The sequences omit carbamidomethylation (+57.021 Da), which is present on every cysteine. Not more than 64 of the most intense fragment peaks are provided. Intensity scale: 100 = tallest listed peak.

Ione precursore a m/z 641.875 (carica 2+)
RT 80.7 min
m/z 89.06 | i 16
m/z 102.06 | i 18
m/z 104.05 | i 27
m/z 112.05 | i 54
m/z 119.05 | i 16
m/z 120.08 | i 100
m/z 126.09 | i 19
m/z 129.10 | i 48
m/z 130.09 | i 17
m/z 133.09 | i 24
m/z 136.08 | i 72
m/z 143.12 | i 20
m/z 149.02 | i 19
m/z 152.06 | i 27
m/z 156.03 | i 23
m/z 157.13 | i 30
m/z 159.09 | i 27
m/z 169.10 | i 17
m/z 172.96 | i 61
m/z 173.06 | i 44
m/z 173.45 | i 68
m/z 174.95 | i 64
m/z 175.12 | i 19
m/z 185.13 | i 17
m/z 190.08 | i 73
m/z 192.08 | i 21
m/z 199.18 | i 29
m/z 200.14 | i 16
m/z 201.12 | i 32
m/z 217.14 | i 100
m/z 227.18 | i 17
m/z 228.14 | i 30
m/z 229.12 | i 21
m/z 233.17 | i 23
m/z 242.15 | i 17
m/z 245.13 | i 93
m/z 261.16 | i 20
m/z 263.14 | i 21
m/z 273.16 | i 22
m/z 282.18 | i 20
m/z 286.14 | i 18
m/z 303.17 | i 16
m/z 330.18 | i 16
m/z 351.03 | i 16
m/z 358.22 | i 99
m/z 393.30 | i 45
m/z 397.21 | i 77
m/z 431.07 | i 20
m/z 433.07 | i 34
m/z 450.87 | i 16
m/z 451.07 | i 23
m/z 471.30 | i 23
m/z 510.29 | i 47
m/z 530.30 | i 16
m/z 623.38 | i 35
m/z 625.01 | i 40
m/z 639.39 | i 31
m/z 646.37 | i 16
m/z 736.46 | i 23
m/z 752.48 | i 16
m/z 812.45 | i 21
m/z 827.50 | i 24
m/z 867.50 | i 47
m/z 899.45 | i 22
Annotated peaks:
y2	190.08
y3	303.17
y8	812.45
b2	245.13
b3	358.22
b4	471.30
b6	639.39
b7	752.48
b8	867.50
y2-NH3	173.06
y3-NH3	286.14
a2	217.14
int LPA	282.18
int PAID	397.21
int PAIDI	510.29
int PAIDIL	623.38
imm M	104.05
Peptide: MIILPAIDILNG
ID confidence: almost certain, 99%
Runners-up: n/a
Calculated monoisotopic mass: 1281.7366 Da; Explained intensity: 37%; Bonds covered: 8 of 11; Measured neutral mass: 1281.735 Da; Stretches of unproven order: M1-I2, P5-A6, N11-G12

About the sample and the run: The sample: organism: mouse cecal microbiota; treatment: 100% U-13C glucose labelling; medium: deoxygenated M9 medium with 0.3 g/L sodium thioglycolate; setting: anaerobic incubation. Proteins were digested with trypsin. Fragmentation: HCD; instrument: Orbitrap Fusion Lumos.